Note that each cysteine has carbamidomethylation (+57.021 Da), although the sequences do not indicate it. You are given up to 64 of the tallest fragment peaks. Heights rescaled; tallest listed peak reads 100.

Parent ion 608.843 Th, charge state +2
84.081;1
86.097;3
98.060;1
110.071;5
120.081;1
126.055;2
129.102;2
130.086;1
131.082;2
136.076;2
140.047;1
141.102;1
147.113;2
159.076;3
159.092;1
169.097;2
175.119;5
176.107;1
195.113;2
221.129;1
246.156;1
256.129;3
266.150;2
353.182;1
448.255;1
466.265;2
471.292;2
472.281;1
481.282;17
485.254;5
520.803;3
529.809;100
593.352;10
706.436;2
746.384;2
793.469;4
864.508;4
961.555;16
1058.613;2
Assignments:
- 175.12: y1
- 593.35: y5
- 706.44: y6
- 793.47: y7
- 864.51: y8
- 961.56: y9
- 481.28: y9++
- 1058.61: y10
- 529.81: y10++
- 159.08: b2
- 256.13: b3
- 353.18: b4
- 472.28: y9-H2O++
- 520.80: y10-H2O++
- 131.08: a2
- 141.10: AP-CO internal
- 169.10: AP internal
- 195.11: PP internal
- 266.15: APP internal
- 466.27: PPASL internal
- 86.10: imm(L/I)
- 110.07: imm(H)
Proposed sequence: SAPPASLPHALR
Estimated probability: 99%
Matched intensity: 87%
Bond coverage: 7 of 11
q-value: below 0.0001
Source protein: Elongation factor 1 beta central acidic region eukaryote domain-containing protein (NEMVEDRAFT_v1g173281, A7SQR0)
Precursor neutral mass: 1215.671 Da

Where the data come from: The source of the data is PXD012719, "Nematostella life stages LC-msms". The origin of the sample is Nematostella vectensis. Protease used: trypsin. Instrument = Q Exactive; fragmentation = HCD.